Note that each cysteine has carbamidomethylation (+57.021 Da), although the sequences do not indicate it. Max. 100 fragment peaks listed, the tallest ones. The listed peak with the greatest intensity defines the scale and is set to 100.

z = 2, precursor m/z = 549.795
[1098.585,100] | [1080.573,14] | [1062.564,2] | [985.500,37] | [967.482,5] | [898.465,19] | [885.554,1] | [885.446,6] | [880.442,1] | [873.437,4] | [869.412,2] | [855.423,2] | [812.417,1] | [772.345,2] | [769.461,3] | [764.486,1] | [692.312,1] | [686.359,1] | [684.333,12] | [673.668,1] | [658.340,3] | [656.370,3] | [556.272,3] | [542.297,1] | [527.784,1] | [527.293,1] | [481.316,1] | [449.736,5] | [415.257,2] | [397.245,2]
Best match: LSK[hydroxyisobutyryl]QDFFK (prob. 90%)
PTMs: hydroxyisobutyrylation on K3 | Chemical formula: C52H79N11O15 | Protein: Eukaryotic translation initiation factor 4 gamma 3 (Eif4g3, Q80XI3) | Position in protein: 1284-1291 | Residues whose order the peaks leave open: F6-K8
Peaks accounted for: {"556.27": "y4", "684.33": "y5", "898.47": "y6", "449.74": "y6++", "985.50": "y7", "415.26": "b3", "658.34": "b5", "967.48": "y7-H2O", "397.25": "b3-H2O", "1098.59": "parent"}

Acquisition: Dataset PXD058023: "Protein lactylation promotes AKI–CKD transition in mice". Biological source: Mus musculus. Sample conditions: material: kidney. The proteins underwent trypsin digestion. The instrument used was timsTOF Pro. Peaks come from MaxQuant's processed lists, in which most multiply charged fragments are given as 1+.